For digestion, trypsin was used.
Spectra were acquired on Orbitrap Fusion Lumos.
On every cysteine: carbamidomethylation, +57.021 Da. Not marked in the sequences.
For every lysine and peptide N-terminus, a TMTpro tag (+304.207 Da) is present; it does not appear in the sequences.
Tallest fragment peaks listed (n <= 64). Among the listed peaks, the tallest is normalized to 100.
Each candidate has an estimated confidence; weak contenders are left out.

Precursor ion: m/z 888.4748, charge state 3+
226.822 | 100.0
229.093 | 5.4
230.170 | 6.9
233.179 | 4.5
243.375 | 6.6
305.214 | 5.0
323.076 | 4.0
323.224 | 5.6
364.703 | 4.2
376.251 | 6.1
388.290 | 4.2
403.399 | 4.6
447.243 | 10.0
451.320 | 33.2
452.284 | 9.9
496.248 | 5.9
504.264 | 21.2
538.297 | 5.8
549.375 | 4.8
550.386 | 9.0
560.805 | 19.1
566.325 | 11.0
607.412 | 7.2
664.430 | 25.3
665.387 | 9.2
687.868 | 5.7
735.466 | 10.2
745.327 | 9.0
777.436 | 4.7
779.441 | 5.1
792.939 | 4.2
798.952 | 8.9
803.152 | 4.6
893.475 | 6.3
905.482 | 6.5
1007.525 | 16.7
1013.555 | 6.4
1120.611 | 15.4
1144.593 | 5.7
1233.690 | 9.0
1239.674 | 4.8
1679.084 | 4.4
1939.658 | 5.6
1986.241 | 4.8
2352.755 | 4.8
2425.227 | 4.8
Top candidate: FNVNNNIISAQMDYAGGVK [0.99]
Modified residues: only the fixed ones | Theoretical neutral mass: 2662.4034 Da | Precursor mass error: -0.3 ppm | Cleavages seen: 15 of 18 | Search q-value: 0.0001 | Precursor neutral mass: 2662.403 Da
Matched peaks:
226.822 | 100.0 (?)
229.093 | 5.4 (?)
230.170 | 6.9 (?)
233.179 | 4.5 (?)
243.375 | 6.6 (?)
305.214 | 5.0 (intact tag)
323.076 | 4.0 (?)
323.224 | 5.6 (?)
364.703 | 4.2 (?)
376.251 | 6.1 (?)
388.290 | 4.2 (?)
403.399 | 4.6 (?)
447.243 | 10.0 (?)
451.320 | 33.2 (y1)
452.284 | 9.9 (b1)
496.248 | 5.9 (?)
504.264 | 21.2 (?)
538.297 | 5.8 (?)
549.375 | 4.8 (?)
550.386 | 9.0 (y2)
560.805 | 19.1 (?)
566.325 | 11.0 (b2)
607.412 | 7.2 (y3)
664.430 | 25.3 (y4)
665.387 | 9.2 (b3)
687.868 | 5.7 (?)
735.466 | 10.2 (y5)
745.327 | 9.0 (?)
777.436 | 4.7 (?)
779.441 | 5.1 (b4)
792.939 | 4.2 (?)
798.952 | 8.9 (?)
803.152 | 4.6 (?)
893.475 | 6.3 (b5)
905.482 | 6.5 (?)
1007.525 | 16.7 (b6)
1013.555 | 6.4 (y7)
1120.611 | 15.4 (b7)
1144.593 | 5.7 (y8)
1233.690 | 9.0 (b8)
1239.674 | 4.8 (?)
1679.084 | 4.4 (?)
1939.658 | 5.6 (?)
1986.241 | 4.8 (?)
2352.755 | 4.8 (?)
2425.227 | 4.8 (?)